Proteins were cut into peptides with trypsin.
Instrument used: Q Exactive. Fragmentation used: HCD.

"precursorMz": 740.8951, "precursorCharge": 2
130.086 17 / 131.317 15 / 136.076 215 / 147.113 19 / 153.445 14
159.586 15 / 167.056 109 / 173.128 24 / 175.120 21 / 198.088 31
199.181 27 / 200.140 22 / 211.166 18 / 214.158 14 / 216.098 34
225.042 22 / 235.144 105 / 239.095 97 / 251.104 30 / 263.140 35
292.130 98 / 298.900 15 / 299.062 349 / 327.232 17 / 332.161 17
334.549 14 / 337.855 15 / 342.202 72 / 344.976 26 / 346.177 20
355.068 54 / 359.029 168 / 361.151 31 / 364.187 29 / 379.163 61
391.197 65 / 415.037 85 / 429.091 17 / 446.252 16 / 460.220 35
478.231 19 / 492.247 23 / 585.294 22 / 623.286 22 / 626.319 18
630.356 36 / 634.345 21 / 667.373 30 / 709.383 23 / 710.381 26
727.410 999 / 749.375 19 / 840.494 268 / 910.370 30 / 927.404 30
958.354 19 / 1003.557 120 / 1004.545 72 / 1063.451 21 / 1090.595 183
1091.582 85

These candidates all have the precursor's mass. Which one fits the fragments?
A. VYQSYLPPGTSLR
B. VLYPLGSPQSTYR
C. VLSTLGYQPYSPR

Answer A: VYQSYLPPGTSLR. Matched b and y ions stand at 9 for A, 1 for B and 1 for C.

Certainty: very strong
Peak labels: 136.076 [immonium Y] | 175.120 [y1] | 198.088 [int QS-H2O] | 216.098 [int QS] | 235.144 [a2] | 251.104 [int SY] | 263.140 [b2] | 292.130 [int YQ] | 346.177 [int SYL-H2O] | 361.151 [int YQS-H2O] | 364.187 [int SYL] | 379.163 [int YQS] | 391.197 [b3] | 460.220 [b4-H2O] | 478.231 [b4] | 492.247 [int QSYL] | 623.286 [b5-H2O] | 630.356 [y6] | 710.381 [y7-NH3] | 727.410 [y7] | 840.494 [y8] | 1003.557 [y9] | 1090.595 [y10]